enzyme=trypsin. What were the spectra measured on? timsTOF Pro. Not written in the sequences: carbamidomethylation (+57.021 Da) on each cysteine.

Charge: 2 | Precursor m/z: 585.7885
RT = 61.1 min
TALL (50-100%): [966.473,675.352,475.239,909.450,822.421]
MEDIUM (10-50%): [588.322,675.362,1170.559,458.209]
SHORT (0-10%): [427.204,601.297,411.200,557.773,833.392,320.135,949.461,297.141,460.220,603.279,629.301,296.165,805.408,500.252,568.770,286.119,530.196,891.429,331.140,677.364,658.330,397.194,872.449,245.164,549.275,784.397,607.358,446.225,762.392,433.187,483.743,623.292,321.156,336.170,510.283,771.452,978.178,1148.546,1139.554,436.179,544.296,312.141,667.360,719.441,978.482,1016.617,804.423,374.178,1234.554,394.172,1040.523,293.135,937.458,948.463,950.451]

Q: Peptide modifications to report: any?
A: No, none to report.

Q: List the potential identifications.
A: GFGSFSLHYR (very strong, 99%)

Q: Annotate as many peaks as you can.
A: 966.473 y8 | 475.239 y3 | 909.450 y7 | 822.421 y6 | 588.322 y4 | 675.362 y5 | 1170.559 parent | 458.209 y3-NH3 | 833.392 b8 | 949.461 y8-NH3 | 331.140 b4-H2O | 658.330 y5-NH3 | 446.225 y7-H2O++ | 483.743 y8++ | 321.156 y2-NH3 | 948.463 y8-H2O

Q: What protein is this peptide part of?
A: Integration host factor subunit beta (ihfB, P0A6Y3), residues 47 to 56.

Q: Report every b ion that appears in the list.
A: b8.